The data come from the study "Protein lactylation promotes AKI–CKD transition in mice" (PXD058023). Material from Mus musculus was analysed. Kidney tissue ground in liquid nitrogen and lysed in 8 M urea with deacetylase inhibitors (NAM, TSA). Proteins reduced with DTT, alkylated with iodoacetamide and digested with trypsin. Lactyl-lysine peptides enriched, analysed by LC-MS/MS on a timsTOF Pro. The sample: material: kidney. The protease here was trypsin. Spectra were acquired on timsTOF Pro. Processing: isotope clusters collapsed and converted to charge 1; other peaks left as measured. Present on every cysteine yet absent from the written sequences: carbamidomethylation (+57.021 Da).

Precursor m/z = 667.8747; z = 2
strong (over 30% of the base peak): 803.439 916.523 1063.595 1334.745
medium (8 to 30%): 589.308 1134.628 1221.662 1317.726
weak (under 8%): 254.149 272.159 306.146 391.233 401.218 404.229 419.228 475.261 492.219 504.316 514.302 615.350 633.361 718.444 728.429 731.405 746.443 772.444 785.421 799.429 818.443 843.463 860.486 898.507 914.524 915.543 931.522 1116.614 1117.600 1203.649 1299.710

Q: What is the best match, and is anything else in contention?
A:
1. ISAFLK(hib)NAWAK 0.90

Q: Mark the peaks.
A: 254.15 = b3-H2O, 272.16 = b3, 306.15 = internal SAF, 391.23 = a4, 401.22 = b4-H2O, 404.23 = y3, 419.23 = b4, 475.26 = y4, 514.30 = b5-H2O, 589.31 = y5, 718.44 = a6, 728.43 = b6-H2O, 746.44 = b6, 803.44 = y6, 843.46 = b7-NH3, 860.49 = b7, 916.52 = y7, 931.52 = b8, 1063.60 = y8, 1117.60 = b9, 1134.63 = y9, 1203.65 = y10-H2O, 1221.66 = y10, 1334.75 = precursor

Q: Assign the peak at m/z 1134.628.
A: The signal at m/z 1134.628 corresponds to y9, namely the last 9 residues (AFLKNAWAK), charge 1+.

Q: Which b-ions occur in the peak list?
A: b3, b4, b6, b7, b8 and b9.